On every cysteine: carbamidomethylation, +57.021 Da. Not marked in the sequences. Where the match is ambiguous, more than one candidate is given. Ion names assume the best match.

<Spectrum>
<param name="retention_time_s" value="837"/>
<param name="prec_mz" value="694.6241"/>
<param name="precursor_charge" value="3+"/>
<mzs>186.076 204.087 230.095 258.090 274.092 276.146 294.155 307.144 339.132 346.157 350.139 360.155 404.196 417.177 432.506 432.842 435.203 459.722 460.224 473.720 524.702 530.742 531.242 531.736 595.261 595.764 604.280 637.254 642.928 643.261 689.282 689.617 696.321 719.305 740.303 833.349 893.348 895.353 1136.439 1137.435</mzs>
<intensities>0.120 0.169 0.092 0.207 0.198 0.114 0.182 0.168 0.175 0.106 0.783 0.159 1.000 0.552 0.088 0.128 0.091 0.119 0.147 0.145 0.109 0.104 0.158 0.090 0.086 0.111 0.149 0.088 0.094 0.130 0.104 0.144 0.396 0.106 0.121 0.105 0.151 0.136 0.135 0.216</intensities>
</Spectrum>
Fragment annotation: 307.14 (y2), 404.20 (y3), 604.28 (y5), 893.35 (y7), 1136.44 (y9), 294.16 (b3), 719.31 (b6), 360.16 (b6 2+), 833.35 (b7), 417.18 (b7 2+), 473.72 (b8 2+), 530.74 (b9 2+), 595.26 (b10 2+), 276.15 (b3-H2O), 230.10 (internal PC-CO), 258.09 (internal PC), 595.76 (b10 2+ 13C)
Candidates:
  GVHCQHNINECEAEPCK (prob. 99%)
Modifications: only the fixed ones | Formula: C82H128N28O30S3 | Calculated mass: 2080.8513 Da | Error: -0.4 ppm | Explained intensity: 48% | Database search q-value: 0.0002 | From protein: EGF-like repeat and discoidin I-like domain-containing protein 3 (EDIL3, F6VKK6) | Residues: 114-130

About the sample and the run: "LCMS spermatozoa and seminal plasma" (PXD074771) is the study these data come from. The sample material stems from Equus caballus. Sample details: material: seminal plasma. Digestion: trypsin. The instrument was Q Exactive HF, and the fragmentation method was HCD.